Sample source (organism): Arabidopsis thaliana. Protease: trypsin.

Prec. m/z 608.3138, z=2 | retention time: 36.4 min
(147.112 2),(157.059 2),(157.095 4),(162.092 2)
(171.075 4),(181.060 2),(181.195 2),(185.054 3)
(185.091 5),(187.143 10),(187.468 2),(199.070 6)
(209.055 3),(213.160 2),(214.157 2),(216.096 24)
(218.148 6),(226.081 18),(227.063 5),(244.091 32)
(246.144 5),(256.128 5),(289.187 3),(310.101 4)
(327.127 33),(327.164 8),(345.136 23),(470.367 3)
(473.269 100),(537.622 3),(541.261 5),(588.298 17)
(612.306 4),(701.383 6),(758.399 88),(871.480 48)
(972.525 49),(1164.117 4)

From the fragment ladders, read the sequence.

Since the precursor at m/z 608.3138 has charge 2+, its neutral mass is 1214.613 Da.

Series: y; read from: C-terminus; start: water plus a proton (19.018):
y1 147.112: +128.094 = K
y2 218.148: +71.036 = A
y3 289.187: +71.039 = A
y5 473.269: +184.082 = a gap, perhaps P + S
y6 588.298: +115.029 = D
y7 701.383: +113.085 = L/I
y8 758.399: +57.016 = G
y9 871.480: +113.081 = L/I
y10 972.525: +101.045 = T
Taking the last y ion from MH+ leaves 243.10 = a gap, perhaps D + Q, or E + N, or G + W

Reading the b ions from the N-terminus, with a proton (1.007) as the start:
b2 244.091: +243.084 = a gap, perhaps D + Q, or E + N, or G + W
b3 345.136: +101.045 = T

That gives [243.084 Da]TLGLD[184.082 Da]AAK; these steps do not settle the rest. Leu and Ile weigh the same, so both are written L.

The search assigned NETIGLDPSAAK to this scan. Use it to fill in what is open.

NE weighs 243.086, for the gap of 243.084.
PS weighs 184.085, for the gap of 184.082.
Whole peptide: calculated 1214.614 Da, measured 1214.613.

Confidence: almost certain, 99%
Peak labels: [(147.112, "y1"), (218.148, "y2"), (289.187, "y3"), (473.269, "y5"), (588.298, "y6"), (701.383, "y7"), (758.399, "y8"), (871.480, "y9"), (972.525, "y10"), (244.091, "b2"), (345.136, "b3"), (226.081, "b2-H2O"), (227.063, "b2-NH3"), (327.127, "b3-H2O"), (216.096, "a2"), (157.095, "int(PS-CO)"), (185.091, "int(PS)"), (256.128, "int(PSA)"), (327.164, "int(PSAA)")]